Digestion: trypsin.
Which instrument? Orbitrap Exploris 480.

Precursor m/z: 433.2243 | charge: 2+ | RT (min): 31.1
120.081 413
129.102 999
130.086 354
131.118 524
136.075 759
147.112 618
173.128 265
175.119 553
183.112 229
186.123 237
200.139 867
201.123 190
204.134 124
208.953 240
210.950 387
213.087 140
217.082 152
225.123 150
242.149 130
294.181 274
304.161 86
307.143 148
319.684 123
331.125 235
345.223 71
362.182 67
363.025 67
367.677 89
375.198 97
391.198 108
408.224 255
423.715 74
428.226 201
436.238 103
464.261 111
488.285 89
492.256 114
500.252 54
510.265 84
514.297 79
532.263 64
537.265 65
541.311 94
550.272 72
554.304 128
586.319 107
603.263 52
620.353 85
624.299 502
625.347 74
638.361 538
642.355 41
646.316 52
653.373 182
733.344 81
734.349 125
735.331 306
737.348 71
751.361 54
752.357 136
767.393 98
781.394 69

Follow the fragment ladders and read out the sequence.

In neutral form, the 2+ precursor at m/z 433.2243 has a mass of 864.434 Da.

y ladder (C-terminus first), start = water + proton (19.018):
y1 147.112: +128.094 = K
y2 294.181: +147.069 = F
y3 408.224: +114.043 = N
y4 537.265: +129.041 = E
y5 624.299: +87.034 = S
y6 752.357: +128.058 = Q
Subtract the last y ion from the whole peptide (MH+): 113.08 = L/I

The matching peptide is LQSENFK; 864.434 Da is its calculated mass. The steps do not tell L from I, so the letters chosen there are not shown by the ladders.

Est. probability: 99%
Peaks accounted for: y1-H2O (129.102), y1 (147.112), y5 (624.299), immonium F (120.081), y1-NH3 (130.086), y6-NH3 (735.331), y2 (294.181), y3 (408.224), int(SEN) (331.125), b2-NH3 (225.123), y6 (752.357), b2 (242.149), y6-H2O (734.349), y3-NH3 (391.198), y6-H2O 2+ (367.677), y4 (537.265)